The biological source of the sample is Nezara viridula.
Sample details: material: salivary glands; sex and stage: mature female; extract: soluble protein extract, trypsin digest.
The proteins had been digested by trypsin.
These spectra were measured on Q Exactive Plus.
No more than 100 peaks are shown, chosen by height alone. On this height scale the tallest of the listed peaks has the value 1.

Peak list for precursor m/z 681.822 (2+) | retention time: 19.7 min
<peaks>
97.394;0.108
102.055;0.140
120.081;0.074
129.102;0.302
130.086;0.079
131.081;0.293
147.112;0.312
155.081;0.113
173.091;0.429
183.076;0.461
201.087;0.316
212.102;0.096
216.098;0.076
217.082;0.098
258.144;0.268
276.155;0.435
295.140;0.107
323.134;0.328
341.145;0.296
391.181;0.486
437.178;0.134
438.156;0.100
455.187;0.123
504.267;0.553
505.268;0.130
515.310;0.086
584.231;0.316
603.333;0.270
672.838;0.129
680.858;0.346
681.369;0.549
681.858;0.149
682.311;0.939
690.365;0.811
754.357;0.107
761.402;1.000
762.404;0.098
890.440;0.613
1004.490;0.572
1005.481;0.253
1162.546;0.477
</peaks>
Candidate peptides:
#1 EAGTNEASVLDEK (prob. 99%)
Calculated mass: 1361.6311 Da
Share of listed intensity explained: 68%
Backbone bonds with an ion: 10 of 12
From protein: Elongator complex protein 1 (NEZAVI_LOCUS15660, A0A9P0HTT9)
Order taken from the database: E1-A2, G3-T4
Fragment annotation:
| m/z | ion |
|---|---|
| 147.11 | y1 |
| 276.16 | y2 |
| 391.18 | y3 |
| 504.27 | y4 |
| 603.33 | y5 |
| 690.37 | y6 |
| 761.40 | y7 |
| 890.44 | y8 |
| 1004.49 | y9 |
| 1162.55 | y11 |
| 201.09 | b2 |
| 129.10 | y1-H2O |
| 130.09 | y1-NH3 |
| 258.14 | y2-H2O |
| 183.08 | b2-H2O |
| 341.15 | b4-H2O |
| 455.19 | b5-H2O |
| 584.23 | b6-H2O |
| 102.06 | a1 |
| 173.09 | a2 |
| 216.10 | int(TN) |
| 505.27 | y4 isotope |
| 762.40 | y7 isotope |